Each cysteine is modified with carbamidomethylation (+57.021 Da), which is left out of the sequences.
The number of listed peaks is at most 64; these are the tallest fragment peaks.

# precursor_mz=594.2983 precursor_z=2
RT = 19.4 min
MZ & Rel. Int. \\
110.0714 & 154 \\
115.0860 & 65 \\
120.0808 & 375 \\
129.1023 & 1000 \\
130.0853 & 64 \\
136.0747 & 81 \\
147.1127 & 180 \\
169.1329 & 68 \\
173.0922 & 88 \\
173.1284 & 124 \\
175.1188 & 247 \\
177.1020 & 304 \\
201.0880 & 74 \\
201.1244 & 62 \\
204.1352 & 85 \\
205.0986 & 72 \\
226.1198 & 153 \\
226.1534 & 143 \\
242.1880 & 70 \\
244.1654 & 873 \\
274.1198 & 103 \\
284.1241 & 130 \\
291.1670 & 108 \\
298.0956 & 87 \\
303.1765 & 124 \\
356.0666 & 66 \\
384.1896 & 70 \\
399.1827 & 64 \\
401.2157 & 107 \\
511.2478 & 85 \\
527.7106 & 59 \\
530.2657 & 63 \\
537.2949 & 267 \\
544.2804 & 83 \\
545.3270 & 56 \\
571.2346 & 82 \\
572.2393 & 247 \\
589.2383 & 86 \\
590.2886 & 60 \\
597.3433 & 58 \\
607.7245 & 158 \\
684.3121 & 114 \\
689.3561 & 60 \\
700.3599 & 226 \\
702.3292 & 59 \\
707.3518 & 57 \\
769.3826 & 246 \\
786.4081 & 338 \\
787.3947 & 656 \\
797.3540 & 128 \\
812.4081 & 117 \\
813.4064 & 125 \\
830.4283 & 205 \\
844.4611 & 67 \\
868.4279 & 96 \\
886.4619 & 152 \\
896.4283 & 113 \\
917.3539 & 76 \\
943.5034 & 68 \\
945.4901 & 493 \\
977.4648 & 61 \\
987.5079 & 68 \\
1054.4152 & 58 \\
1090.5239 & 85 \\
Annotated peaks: 175.1188 y1 +R | 401.2157 y3 +PE | 530.2657 y4 +E | 700.3599 y6 +GL | 886.4619 y8 +VS | 987.5079 y9 +T | 201.0880 b2 +EA | 787.3947 b8 | 384.1896 y3-NH3 | 284.1241 b3-H2O | 769.3826 b8-H2O | 173.0922 a2
Best hit: EATVSGLEPER
Posterior probability: 0.99
Monoisotopic mass: 1186.5830 Da | Mass error: -0.8 ppm | Observed mass: 1186.582 Da
Further peaks fit a co-eluting peptide: DRDGQPQVVPVATDQR [z=3] - 303.1765 y2 | 572.2393 b5 | 590.2886 y5 | 689.3561 y6 | 786.4081 y7 | 797.3540 b7 | 896.4283 b8

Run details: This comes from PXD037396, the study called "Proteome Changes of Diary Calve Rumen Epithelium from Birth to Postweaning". Sample: Bos taurus. Rumen epithelium ground in liquid nitrogen, lysed in urea buffer, reduced, alkylated, acetone precipitated, trypsin digested and C18 desalted. Label-free nanoLC-MS/MS on a C18 column with a Q Exactive HF, data-dependent top-40 HCD. The peptides result from digestion with trypsin. Acquired on Q Exactive HF with HCD.